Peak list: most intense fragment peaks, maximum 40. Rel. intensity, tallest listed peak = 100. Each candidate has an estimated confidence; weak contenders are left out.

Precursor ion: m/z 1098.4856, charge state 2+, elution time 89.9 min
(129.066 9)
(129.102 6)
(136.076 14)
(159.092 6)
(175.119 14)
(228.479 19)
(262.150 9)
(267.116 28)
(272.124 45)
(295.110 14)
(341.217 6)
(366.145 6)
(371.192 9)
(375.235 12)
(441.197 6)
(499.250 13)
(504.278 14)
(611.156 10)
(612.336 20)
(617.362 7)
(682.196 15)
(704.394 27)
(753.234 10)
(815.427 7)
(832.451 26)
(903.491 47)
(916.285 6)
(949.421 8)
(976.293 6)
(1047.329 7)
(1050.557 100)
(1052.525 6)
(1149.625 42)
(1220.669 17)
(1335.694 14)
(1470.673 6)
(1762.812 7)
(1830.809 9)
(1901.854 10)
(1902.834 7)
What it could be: not identified
Neutral mass: 2194.957 Da

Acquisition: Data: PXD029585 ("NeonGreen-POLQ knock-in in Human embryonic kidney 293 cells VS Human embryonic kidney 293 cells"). Sampled organism(s): Homo sapiens. Conditions of this sample: strain: HEK-293T; material: nuclear extract; extract: mNeonGreen-Trap immunoprecipitation. Proteolysis: trypsin. Acquisition details: instrument Orbitrap Exploris 480, fragmentation HCD.